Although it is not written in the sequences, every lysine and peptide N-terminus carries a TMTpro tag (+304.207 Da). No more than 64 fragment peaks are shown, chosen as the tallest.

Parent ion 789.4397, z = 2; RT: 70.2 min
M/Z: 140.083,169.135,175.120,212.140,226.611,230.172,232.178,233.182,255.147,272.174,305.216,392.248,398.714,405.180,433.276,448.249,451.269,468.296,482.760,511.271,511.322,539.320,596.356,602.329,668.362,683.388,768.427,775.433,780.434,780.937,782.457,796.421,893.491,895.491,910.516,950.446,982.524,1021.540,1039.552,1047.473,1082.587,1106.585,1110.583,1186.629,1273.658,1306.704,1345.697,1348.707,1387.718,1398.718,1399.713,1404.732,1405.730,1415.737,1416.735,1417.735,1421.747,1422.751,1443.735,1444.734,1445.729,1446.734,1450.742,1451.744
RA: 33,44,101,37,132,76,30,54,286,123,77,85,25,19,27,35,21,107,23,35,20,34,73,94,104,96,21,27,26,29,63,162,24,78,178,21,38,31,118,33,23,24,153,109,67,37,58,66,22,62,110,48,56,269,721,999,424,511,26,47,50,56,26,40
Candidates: {"SFEQVSGAPVPR": "99%"}
PTMs: only the fixed ones; Formula: C64[13C]7H113N17[15N]2O21; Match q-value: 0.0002; Protein's organism: Mus musculus; Observed mass: 1576.865 Da
Annotation: {"175.120": "y1", "255.147": "y2-17", "272.174": "y2", "305.216": "tag ion", "392.248": "b1", "405.180": "int. FEQ", "451.269": "y4-17", "468.296": "y4", "511.322": "a2", "539.320": "b2", "596.356": "y6", "668.362": "b3", "683.388": "y7", "768.427": "a4", "780.434": "prec-18^2+", "780.937": "prec-18^2+ 13C", "782.457": "y8", "796.421": "b4", "893.491": "y9-17", "895.491": "b5", "910.516": "y9", "982.524": "b6", "1021.540": "b7-18", "1039.552": "b7", "1082.587": "a8", "1110.583": "b8", "1186.629": "y11", "1306.704": "b10"}

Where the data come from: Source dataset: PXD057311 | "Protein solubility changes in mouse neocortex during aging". The sample comes from Mus musculus. Recorded for this sample: run type: fraction series; material: neocortex; fraction: basic pH fraction 64. The peptides come from proteins digested with trypsin. The instrument in this experiment was Orbitrap Exploris 480; ions were fragmented by HCD.